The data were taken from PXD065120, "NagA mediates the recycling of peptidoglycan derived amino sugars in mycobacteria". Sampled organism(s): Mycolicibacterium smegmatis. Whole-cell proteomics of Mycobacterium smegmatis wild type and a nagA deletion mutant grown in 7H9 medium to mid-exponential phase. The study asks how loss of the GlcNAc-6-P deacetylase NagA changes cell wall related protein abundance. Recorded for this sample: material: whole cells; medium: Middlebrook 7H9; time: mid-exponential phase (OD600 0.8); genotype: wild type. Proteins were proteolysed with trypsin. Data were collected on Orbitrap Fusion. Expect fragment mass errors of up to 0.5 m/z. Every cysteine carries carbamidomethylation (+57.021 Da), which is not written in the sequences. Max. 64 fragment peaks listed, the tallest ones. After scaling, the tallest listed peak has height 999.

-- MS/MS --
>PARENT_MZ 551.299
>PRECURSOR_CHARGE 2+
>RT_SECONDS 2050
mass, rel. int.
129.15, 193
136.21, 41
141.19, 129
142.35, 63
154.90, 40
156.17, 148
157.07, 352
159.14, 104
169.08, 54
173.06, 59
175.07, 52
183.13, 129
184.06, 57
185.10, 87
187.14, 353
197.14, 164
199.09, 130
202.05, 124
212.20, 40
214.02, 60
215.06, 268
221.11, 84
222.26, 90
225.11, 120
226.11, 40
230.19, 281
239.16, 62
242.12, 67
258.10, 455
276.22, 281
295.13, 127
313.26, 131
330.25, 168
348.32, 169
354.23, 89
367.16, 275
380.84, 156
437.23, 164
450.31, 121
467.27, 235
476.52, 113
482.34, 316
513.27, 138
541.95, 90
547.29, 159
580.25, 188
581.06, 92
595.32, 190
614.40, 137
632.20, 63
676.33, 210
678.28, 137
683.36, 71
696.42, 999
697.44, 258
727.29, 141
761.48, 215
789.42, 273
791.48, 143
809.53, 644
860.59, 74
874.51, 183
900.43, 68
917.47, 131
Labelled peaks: 175.07 = y1 +R; 276.22 = y2 +T; 547.29 = y5 +AEA; 676.33 = y6 +E; 789.42 = y7 +L; 917.47 = y8 +Q; 185.10 = b2 +AI; 313.26 = b3 +Q; 258.10 = y2-H2O; 900.43 = y8-NH3; 295.13 = b3-H2O; 157.07 = a2 or y1-H2O
Top hit: AIQLEAEATR, probability 0.99
Elemental formula: C46H80N14O17
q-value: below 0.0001
Taxon: Mycolicibacterium smegmatis
Order taken from the database: A1-I2, A6-A8